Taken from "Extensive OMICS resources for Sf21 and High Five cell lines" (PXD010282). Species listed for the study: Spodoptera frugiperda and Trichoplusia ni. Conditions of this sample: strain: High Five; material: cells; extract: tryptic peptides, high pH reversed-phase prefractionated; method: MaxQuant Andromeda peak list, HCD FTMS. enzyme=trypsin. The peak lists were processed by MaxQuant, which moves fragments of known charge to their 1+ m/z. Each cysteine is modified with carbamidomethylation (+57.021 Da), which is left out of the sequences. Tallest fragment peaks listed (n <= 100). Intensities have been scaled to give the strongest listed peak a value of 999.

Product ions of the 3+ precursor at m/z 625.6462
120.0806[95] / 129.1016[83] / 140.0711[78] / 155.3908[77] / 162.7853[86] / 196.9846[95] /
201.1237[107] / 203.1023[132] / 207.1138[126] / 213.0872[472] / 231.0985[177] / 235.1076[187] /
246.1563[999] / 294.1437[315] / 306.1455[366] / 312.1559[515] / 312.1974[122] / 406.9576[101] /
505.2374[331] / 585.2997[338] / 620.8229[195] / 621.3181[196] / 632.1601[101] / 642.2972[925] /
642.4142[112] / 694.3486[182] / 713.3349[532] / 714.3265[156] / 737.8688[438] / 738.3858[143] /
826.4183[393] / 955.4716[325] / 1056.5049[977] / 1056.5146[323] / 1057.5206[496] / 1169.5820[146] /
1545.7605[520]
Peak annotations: 120.0806 immonium F; 201.1237 TV internal; 203.1023 a2; 207.1138 SF-CO internal; 213.0872 b2-H2O; 231.0985 b2; 235.1076 SF internal; 246.1563 y2; 306.1455 ASF internal; 312.1559 b3-H2O; 505.2374 y5; 585.2997 y11++; 620.8229 y12++; 642.2972 y6; 694.3486 y13++; 713.3349 y7; 737.8688 y14++; 826.4183 y8; 955.4716 y9; 1056.5049 y10; 1169.5820 y11; 1545.7605 y15
Possible sequences:
1. ETVASFALTEIAHGSDAR	99%
Elemental formula: C80H127N23O29
Calculated monoisotopic mass: 1873.9170 Da
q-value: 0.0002
Source protein: Acyl-coenzyme A oxidase (LOC113508797, A0A7E5X5H0)
Protein's organism: Trichoplusia ni
Observed mass: 1873.917 Da
Residues the ladder does not order: E1-T2, G14-D16, A17-R18